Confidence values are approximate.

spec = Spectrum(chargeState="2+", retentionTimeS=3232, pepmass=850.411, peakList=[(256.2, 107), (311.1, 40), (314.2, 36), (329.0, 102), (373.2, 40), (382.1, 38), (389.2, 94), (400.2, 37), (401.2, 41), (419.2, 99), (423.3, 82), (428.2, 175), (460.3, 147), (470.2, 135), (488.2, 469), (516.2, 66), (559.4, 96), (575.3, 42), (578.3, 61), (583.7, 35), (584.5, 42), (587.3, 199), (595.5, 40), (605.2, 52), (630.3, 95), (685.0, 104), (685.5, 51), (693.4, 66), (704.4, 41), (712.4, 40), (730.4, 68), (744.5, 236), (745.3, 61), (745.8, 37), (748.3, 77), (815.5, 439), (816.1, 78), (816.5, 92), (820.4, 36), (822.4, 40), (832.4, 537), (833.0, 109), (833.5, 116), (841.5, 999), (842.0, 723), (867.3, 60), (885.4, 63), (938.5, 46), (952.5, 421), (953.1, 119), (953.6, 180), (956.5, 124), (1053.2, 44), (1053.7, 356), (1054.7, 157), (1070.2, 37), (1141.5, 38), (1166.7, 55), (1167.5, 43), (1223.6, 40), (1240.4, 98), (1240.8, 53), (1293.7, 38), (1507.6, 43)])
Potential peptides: {"ESDSDLTHANAVATIR": "99%"}
Calculated monoisotopic mass: 1698.8173 Da
Bond coverage: 10 of 15
From protein: Acetyl-CoA carboxylase (AB1Y20_014521, A0AB34IBJ9)
Stretches of unproven order: E1-D3, N10-A11, T14-R16
Peak annotations: b3-H2O (314.2), y3 (389.2), b4-H2O (401.2), b4 (419.2), y4 (460.3), b5-H2O (516.2), y5 (559.4), y6 or b6-NH3 (630.3), y13²⁺ (685.0), b7-H2O (730.4), y7 (744.5), y7 isotope (745.3), b7 (748.3), y8 (815.5), precursor-H2O²⁺ (841.5), b8-H2O (867.3), b8 (885.4), b9-H2O (938.5), y9 (952.5), b9 (956.5), y10 (1053.7), y10 isotope (1054.7), b11 (1141.5), y11 (1166.7), y11 isotope (1167.5), b12-NH3 (1223.6), b12 (1240.4), b13-H2O (1293.7)

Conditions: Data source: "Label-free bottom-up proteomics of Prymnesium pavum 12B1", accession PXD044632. The sample derives from Prymnesium parvum. Sample conditions: strain: 12B1; material: lyophilized cell pellet; extract: tryptic peptides (urea/SDS lysate). Digestion enzyme: trypsin. The fragmentation method was CID, and the measurements were made on Orbitrap Fusion. Low-resolution MS/MS; allow 0.5 m/z on fragment masses.